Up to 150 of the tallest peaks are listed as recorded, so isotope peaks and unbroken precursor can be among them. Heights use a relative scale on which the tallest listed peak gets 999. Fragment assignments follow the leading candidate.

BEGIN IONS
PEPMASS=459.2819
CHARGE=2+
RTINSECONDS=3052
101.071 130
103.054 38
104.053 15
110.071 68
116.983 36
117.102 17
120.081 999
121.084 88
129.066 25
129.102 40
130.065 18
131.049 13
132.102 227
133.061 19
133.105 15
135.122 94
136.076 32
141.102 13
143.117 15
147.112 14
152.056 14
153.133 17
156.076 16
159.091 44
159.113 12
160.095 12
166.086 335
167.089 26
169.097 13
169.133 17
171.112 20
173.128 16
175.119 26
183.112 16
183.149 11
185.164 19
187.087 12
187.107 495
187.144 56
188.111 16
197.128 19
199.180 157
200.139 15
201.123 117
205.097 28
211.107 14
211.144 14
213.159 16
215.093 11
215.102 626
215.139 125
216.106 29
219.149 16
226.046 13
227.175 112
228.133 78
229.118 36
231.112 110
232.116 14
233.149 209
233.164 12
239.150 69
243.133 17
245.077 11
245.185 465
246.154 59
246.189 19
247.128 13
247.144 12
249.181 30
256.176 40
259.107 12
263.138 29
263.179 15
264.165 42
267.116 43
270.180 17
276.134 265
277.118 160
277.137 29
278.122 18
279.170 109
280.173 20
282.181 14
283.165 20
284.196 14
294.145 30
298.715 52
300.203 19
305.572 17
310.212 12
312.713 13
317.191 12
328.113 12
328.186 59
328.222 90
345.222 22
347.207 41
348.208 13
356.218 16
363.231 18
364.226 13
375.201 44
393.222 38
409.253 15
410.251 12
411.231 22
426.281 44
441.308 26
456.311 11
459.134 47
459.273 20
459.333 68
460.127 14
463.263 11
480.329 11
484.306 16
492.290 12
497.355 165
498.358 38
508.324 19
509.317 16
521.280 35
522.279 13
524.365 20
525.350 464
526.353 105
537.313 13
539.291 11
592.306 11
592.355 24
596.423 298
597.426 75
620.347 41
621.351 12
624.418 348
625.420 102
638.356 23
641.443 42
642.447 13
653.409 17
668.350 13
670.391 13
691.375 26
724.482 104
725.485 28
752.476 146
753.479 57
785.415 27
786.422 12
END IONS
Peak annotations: 166.086 (y1 +F), 294.145 (y2 +Q), 256.176 (b2 +VR), 426.281 (b4 +IG), 525.350 (b5 +V), 263.179 (b5(2+)), 624.418 (b6 +V), 312.713 (b6(2+)), 752.476 (b7 +Q), 276.134 (y2-H2O), 277.118 (y2-NH3), 375.201 (y3-H2O), 239.150 (b2-NH3), 409.253 (b4-NH3), 508.324 (b5-NH3), 497.355 (a5), 596.423 (a6), 724.482 (a7), 270.180 (int IGV), 101.071 (imm(Q)), 120.081 (imm(F)), 121.084 (imm(F)+i), 167.089 (y1+i), 277.137 (y2-H2O+i), 278.122 (y2-NH3+i), 498.358 (a5+i), 526.353 (b5+i), 597.426 (a6+i), 625.420 (b6+i), 725.485 (a7+i), 753.479 (b7+i)
Assignment: VRIGVVQF
Reliability: 0.95
Molecular formula: C43H72N12O10
Calculated monoisotopic mass: 916.5494 Da
Error: -0.2 ppm
Backbone bonds with an ion: 5 of 7
Source protein: Collagen alpha-3(VI) chain (Col6a3, E9PWQ3)
Species: Mus musculus
Precursor neutral mass: 916.549 Da
Cleavage: one end was not made by the enzyme

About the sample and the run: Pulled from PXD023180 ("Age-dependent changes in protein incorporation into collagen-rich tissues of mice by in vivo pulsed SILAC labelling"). The origin of the sample is Mus musculus. Conditions of this sample: treatment: pulsed SILAC heavy lysine diet. The enzyme used for digestion was trypsin. Fragmented by HCD.